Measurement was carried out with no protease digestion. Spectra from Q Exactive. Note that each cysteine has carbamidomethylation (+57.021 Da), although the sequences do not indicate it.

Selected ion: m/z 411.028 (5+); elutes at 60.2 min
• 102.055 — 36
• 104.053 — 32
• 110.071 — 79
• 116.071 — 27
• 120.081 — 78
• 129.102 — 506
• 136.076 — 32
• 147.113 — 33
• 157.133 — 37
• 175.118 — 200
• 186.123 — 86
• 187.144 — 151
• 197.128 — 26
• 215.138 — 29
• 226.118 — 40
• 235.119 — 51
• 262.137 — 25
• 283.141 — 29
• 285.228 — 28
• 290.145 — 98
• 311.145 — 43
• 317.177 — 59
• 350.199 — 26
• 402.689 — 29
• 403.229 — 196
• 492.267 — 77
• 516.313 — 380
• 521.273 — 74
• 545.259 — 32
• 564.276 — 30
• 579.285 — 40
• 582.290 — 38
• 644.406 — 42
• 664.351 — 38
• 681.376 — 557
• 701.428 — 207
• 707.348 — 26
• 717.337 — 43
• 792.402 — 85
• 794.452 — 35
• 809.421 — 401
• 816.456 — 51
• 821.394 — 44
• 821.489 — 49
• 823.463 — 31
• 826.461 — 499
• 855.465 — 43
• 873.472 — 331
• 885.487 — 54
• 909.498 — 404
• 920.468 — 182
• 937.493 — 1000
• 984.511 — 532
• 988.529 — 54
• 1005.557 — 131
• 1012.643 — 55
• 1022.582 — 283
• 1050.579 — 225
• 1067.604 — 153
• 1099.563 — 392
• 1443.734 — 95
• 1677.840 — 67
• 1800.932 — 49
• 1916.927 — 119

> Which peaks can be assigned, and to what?
y1 +R (175.118), y2 +D (290.145), y3 +I (403.229), y4 +L (516.313), y5 +K (644.406), y6 +G (701.428), y7 +D (816.456), y8 +G (873.472), b6 (681.376), b8 +QQ (937.493), b9 +L (1050.579), y8-H2O (855.465), y9-NH3 (984.511), y9-H2O^2 (492.267), b6-NH3 (664.351), b7-NH3 (792.402), b8-NH3 (920.468), a2 (129.102), a8 (909.498), a9 (1022.582), GK internal (186.123), PDQQL internal (582.290)

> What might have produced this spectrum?
VGRRPDQQLQGDGKLIDR
Conf.: high